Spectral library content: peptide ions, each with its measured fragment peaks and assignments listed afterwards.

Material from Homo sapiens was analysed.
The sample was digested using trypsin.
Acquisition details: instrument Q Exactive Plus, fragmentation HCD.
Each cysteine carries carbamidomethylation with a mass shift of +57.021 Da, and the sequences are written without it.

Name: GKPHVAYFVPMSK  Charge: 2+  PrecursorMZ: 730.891
1275.654 <456> = y11
1178.607 <493> = y10
1153.544 <774>
1152.539 <694>
1041.547 <1696> = y9
999.545 <1525> = b9
951.471 <842>
942.477 <2524> = y8
900.477 <808> = b8
871.443 <987> = y7
814.427 <1846>
804.396 <1570>
787.368 <542>
715.357 <1353> = internal PHVAYF
708.376 <526> = y6
690.356 <1153>
638.335 <1924> = y11²⁺
618.574 <651>
589.805 <1342> = y10²⁺
589.307 <789>
568.288 <832> = internal PHVAY
561.308 <803> = y5
519.307 <694> = b5
481.249 <619> = internal VAYF
462.239 <10000> = y4
461.247 <1199>
444.228 <791> = y4-H2O
420.237 <579> = b4
405.226 <885> = internal PHVA
390.210 <860>
382.176 <814> = internal AYF
365.187 <859> = y3
336.168 <704>
334.188 <1831> = internal PHV
316.133 <1324> = internal PMS
289.161 <545>
289.119 <963>
277.119 <1071>
261.124 <1139>
249.124 <1608>
244.166 <814>
237.136 <626> = internal HV
235.120 <7905> = internal PH
234.146 <3987> = y2
233.129 <799>
229.101 <1015> = internal PM
228.135 <456>
216.135 <977> = y2-H2O
216.099 <497>
207.125 <971> = internal PH-CO
202.082 <602>
201.123 <435>
201.105 <782> = internal PM-CO
186.124 <889> = b2
175.119 <2277>
173.129 <466>
166.061 <1757>
147.113 <1798> = y1
140.144 <697>
136.076 <1067> = imm Y
132.081 <722>
130.087 <1340> = y1-NH3
129.103 <6099> = y1-H2O
120.081 <4517> = imm F
P(correct): 0.99

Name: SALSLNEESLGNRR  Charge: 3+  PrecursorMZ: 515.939
1057.504 <637> = y9-NH3
943.462 <468> = y8-NH3
904.460 <320>
814.418 <678> = y7-NH3
803.464 <1227>
791.372 <1881>
774.346 <834>
773.361 <354>
729.890 <358> = y13²⁺
716.434 <293>
702.407 <306> = y6
694.369 <5054> = y12²⁺
685.860 <774> = y12-NH3²⁺
685.370 <1702> = y6-NH3
663.314 <1746>
637.827 <10000> = y11²⁺
628.821 <659> = y11-H2O²⁺
603.348 <426>
598.343 <432> = y5-NH3
594.311 <2964> = y10²⁺
548.287 <1169>
537.769 <2568> = y9²⁺
529.255 <675> = y9-NH3²⁺
507.756 <1714>
485.260 <933> = y4-NH3
480.748 <521> = y8²⁺
419.245 <703>
416.225 <1146> = y7²⁺
387.185 <488>
369.225 <276>
353.183 <340>
351.704 <1294> = y6²⁺
341.184 <398> = b4-H2O
315.165 <392> = internal SLN
288.204 <544>
272.160 <615> = b3
244.093 <659> = internal NE
242.149 <361>
228.134 <753> = internal LN
227.139 <498>
225.124 <462>
224.139 <706>
216.099 <424> = internal NE-CO
214.156 <899>
211.108 <303>
201.124 <1426> = internal LS
200.140 <2130> = internal LN-CO
197.129 <1696>
196.145 <1172>
185.129 <321> = internal AL
183.113 <893> = internal LS-H2O
175.119 <2666> = y1
173.129 <2505> = internal LS-CO
173.093 <335>
159.077 <3130> = b2
158.092 <269> = y1-NH3
157.134 <511> = internal AL-CO
155.118 <546>
147.114 <332>
141.065 <266> = b2-H2O
136.076 <397>
131.082 <5566> = a2
129.103 <663>
120.081 <376>
P(correct): 0.99

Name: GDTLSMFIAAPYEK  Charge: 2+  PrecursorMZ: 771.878
1189.664 <731>
1156.576 <1560> = y10
1076.577 <2057>
1069.542 <793> = y9
1019.563 <748>
938.500 <1791> = y8
932.521 <1143>
875.502 <1887>
791.433 <1589> = y7
778.449 <905>
694.343 <1283>
678.347 <2338> = y6
616.311 <781>
607.310 <2783> = y5
536.273 <10000> = y4
512.235 <2216>
474.231 <762>
439.218 <901> = y3
438.254 <1364>
402.275 <1130>
397.210 <783>
390.167 <2119> = internal PYE
369.178 <1025> = b4-H2O
341.182 <937>
326.172 <1228>
315.132 <1531>
277.155 <771>
276.156 <1750> = y2
274.103 <3477> = b3
261.158 <1056> = internal FI
261.123 <1647> = internal PY
260.198 <886>
258.145 <1840> = y2-H2O
256.093 <2218> = b3-H2O
244.093 <906>
240.135 <1149> = internal AAP
233.165 <864> = internal FI-CO
233.129 <1179> = internal PY-CO
223.108 <828>
215.139 <1185> = internal TL
213.160 <798>
211.145 <920>
201.123 <1692> = internal LS
197.129 <926> = internal TL-H2O
187.145 <1465> = internal TL-CO
187.072 <1747>
185.165 <1007>
183.150 <1677>
183.113 <818> = internal LS-H2O
175.119 <2625>
173.129 <970> = internal LS-CO
171.113 <1157>
169.134 <861>
169.097 <775> = internal AP
163.112 <722>
159.091 <777>
159.076 <826>
155.082 <714>
147.113 <3284> = y1
141.103 <1295> = internal AP-CO
136.076 <3123> = imm Y
130.087 <1630> = y1-NH3
129.103 <4258> = y1-H2O
120.081 <5249> = imm F
P(correct): 0.99